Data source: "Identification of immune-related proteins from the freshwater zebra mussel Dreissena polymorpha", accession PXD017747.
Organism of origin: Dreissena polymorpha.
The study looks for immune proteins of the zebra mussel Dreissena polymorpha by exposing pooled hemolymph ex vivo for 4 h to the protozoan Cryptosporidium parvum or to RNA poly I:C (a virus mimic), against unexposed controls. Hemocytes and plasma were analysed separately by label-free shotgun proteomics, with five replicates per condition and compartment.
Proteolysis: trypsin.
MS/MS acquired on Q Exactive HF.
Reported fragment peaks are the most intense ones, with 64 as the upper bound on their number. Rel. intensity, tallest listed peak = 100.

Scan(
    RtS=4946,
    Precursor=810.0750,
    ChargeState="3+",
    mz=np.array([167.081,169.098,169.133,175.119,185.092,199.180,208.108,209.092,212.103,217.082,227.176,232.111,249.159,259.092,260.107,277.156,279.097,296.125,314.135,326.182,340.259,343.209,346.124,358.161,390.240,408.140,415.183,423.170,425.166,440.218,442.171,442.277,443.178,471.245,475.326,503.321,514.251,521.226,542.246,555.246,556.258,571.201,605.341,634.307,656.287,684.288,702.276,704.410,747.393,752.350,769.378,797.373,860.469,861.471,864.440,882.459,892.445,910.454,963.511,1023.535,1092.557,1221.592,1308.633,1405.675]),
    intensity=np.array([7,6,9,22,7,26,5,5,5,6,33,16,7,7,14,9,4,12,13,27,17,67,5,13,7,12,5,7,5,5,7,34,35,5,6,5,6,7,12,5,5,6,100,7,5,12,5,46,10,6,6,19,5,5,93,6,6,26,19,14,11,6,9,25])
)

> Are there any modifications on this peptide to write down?
Yes, modified as follows: carbamidomethylation on C14.

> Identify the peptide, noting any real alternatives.
- LILYYDEIPSEEVC(+57.02)VYVPAR, confident, 99%

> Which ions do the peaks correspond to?
167.08	internal-PS-H2O
169.10	internal-PA
175.12	y1+
185.09	internal-PS
199.18	a2+
217.08	internal-SE
227.18	b2+
232.11	internal-VC(+57.02)-CO
249.16	internal-LY-CO
259.09	internal-EE
260.11	internal-VC(+57.02)
277.16	internal-LY
279.10	internal-YD
296.13	internal-PSE-H2O
314.14	internal-PSE
326.18	y3-NH3+
340.26	b3+
343.21	y3+
346.12	internal-SEE
358.16	internal-DEI
390.24	internal-ILY
408.14	internal-YDE
423.17	internal-C(+57.02)VY
440.22	internal-LYY
442.28	y4+
443.18	internal-PSEE
475.33	a4+
503.32	b4+
521.23	internal-YDEI
542.25	internal-PSEEV
555.25	internal-LYYD
571.20	internal-YYDE
605.34	y5+
702.28	internal-PSEEVC(+57.02)
704.41	y6+
864.44	y7+
882.46	a7+
892.45	b7-H2O+
910.45	b7+
963.51	y8+
1023.54	b8+
1092.56	y9+
1221.59	y10+
1308.63	y11+
1405.68	y12+

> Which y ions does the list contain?
y1, y3, y4, y5, y6, y7, y8, y9, y10, y11 and y12.

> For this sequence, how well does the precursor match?
We calculate m/z 810.0750, so the error is 0.0 ppm.

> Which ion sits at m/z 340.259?
That peak, m/z 340.259, is b3+: the first 3 residues (LIL), charge 1+.